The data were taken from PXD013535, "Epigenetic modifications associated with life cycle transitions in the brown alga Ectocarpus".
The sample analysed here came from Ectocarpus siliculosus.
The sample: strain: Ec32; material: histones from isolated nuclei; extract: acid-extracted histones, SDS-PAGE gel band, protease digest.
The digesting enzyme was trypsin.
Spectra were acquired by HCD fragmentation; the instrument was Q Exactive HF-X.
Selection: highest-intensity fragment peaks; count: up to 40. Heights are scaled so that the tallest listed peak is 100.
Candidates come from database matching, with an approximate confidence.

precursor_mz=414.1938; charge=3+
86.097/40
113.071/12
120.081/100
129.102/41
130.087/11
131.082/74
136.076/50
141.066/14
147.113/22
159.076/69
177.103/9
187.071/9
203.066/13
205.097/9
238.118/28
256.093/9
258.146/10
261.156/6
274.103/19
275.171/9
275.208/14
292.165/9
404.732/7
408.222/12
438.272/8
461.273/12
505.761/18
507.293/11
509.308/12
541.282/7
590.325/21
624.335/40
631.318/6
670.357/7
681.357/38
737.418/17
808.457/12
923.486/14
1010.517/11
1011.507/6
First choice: LGEYM[Oxidation]AFHEK 60%
Neutral mass: 1239.560 Da
Explained peaks: imm. L/I = 86.097; imm. F = 120.081; y1-H2O = 129.102; y1-NH3 = 130.087; imm. Y = 136.076; y1 = 147.113; y2-H2O = 258.146; y5 = 631.318